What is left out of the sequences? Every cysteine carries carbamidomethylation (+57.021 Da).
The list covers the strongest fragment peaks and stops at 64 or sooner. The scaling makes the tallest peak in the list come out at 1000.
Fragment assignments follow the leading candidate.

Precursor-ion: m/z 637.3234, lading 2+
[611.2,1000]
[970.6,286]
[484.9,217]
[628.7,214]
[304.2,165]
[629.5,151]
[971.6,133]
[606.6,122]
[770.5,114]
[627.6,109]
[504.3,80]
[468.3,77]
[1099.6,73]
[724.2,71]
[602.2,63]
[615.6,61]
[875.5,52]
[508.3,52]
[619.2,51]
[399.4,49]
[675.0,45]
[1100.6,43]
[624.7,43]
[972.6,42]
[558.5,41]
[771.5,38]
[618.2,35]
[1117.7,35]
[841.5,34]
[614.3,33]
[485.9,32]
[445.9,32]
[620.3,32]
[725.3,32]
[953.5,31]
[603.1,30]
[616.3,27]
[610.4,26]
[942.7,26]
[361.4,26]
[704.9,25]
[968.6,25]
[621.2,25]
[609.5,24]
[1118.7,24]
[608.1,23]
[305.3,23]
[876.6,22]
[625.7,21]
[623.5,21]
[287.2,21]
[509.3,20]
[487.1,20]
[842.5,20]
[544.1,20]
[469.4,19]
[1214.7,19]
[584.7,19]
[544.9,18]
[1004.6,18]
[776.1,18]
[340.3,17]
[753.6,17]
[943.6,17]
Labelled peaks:
y2 304.2
y4 504.3
y7 875.5
y9 1117.7
b3 399.4
b6 770.5
b7 841.5
b8 970.6
y2-NH3 287.2
b8-NH3 953.5
b6 iso1 771.5
b7 iso1 842.5
y7 iso1 876.6
b8 iso1 971.6
y9 iso1 1118.7
Proposed sequence: RLELEEAEER
Confidence in the match: 0.99
Not ruled out: none found
Theoretical neutral mass: 1272.6310 Da | Matched intensity: 26% | From protein: Hypothetical_protein_-_conserved (LINF_190017000, A0A6L0XFL6) | Organism: Leishmania infantum | Neutral mass: 1272.632 Da | Stretches of unproven order: L2-E3, L4-E6, E9-R10

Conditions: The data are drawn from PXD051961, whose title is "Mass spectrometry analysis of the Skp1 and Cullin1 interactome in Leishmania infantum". Source organism: Leishmania infantum. Sample conditions: material: promastigote cells; genotype: 3xmyc-mCherry::CUL1 tagged; treatment: anti-myc pull-down, bait CUL1; extract: anti-myc immunoprecipitate, on-bead tryptic digest. Enzymatic digestion was performed using trypsin. Mass spectrometer LTQ Orbitrap Velos, fragmentation CID. Fragment tolerance: 0.5 m/z.